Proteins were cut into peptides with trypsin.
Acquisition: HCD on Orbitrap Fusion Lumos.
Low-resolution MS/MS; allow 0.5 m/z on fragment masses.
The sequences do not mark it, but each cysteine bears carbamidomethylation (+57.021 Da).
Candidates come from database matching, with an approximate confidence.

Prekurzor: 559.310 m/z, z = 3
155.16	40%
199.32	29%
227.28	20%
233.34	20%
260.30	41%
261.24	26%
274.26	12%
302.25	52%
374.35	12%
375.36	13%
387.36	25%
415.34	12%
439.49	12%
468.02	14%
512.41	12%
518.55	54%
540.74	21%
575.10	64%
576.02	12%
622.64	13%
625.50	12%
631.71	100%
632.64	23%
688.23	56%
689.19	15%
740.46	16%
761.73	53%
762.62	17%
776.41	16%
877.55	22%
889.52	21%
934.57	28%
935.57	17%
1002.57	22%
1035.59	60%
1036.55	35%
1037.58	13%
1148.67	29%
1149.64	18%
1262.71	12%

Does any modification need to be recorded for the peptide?
No, there is none to report.

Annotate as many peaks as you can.
631.71 (y11++); 575.10 (y10++); 1035.59 (y9); 688.23 (y12++); 518.55 (y9++); 761.73 (y13++); 302.25 (b3); 260.30 (y2); 155.16 (b2); 1036.55 (y9 isotope); 1148.67 (y10); 934.57 (y8); 387.36 (a4); 877.55 (y7); 540.74 (y14+++); 1149.64 (y10 isotope); 935.57 (y8 isotope); 740.46 (y6); 468.02 (y8++); 375.36 (y3); 622.64 (y11-H2O++); 415.34 (b4); 274.26 (a3); 512.41 (y4); 439.49 (y7++); 625.50 (y5)

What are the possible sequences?
GPFIIITGHDLHDLK (confidence 99%)

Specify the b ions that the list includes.
b2, b3 and b4.

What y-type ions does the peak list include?
y2, y3, y4, y5, y6, y7, y8, y9, y10, y11, y12, y13 and y14.

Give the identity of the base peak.
What appears at m/z 631.71 is y11++, namely the last 11 residues (IITGHDLHDLK), charge 2+.

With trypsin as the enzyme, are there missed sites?
No, none.